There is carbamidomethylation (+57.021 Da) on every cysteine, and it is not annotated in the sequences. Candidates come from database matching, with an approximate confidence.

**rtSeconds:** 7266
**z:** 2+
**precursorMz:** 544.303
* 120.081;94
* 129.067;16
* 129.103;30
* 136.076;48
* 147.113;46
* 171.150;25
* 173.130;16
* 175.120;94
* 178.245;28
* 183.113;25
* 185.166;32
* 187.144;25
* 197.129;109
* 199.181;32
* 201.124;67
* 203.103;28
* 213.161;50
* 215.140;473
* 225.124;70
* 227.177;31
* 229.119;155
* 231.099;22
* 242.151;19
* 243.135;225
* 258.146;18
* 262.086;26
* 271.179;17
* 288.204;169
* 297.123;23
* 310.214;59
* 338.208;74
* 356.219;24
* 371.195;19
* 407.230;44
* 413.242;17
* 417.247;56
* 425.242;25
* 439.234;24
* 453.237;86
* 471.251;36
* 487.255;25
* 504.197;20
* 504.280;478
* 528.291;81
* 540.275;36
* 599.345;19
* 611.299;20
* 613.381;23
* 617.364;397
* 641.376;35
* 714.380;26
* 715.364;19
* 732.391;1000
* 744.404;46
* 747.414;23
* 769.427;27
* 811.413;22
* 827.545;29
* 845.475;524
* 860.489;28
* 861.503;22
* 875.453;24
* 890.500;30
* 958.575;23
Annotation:
y1 +R 175.120
y2 +L 288.204
y3 +E 417.247
y4 +S 504.280
y5 +I 617.364
y6 +D 732.391
y7 +I 845.475
b2 +EL 243.135
b3 +I 356.219
b4 +D 471.251
y2-NH3 271.179
y4-NH3 487.255
y6-H2O 714.380
y6-NH3 715.364
b2-H2O 225.124
b3-H2O 338.208
b4-H2O 453.237
a2 215.140
int IS-CO 173.130
int IS-H2O 183.113
int LI-CO 199.181
int IS 201.124
int LI 227.177
int ID 229.119
Matches:
1. ELIDISELR | 0.99
Mods: none
Calculated mass: 1086.5921 Da
Matched intensity: 76%
Bonds covered: 7 of 8
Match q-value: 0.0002
Protein: N-terminal acetyltransferase B complex subunit NAA25 homolog (cra-1, Q21986)
Residues: 670-678
Taxon: Caenorhabditis elegans
Order taken from the database: E1-L2

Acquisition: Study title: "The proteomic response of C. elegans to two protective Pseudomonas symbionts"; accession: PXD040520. The origin of the sample is Caenorhabditis elegans. The sample: material: whole body; genotype: wild type; treatment: Pseudomonas lurida MYb11; time: 12 h post L4 (young adult); medium: peptone-free medium plates. Protein cleavage by trypsin. Recorded with HCD fragmentation (instrument: Orbitrap Fusion Lumos).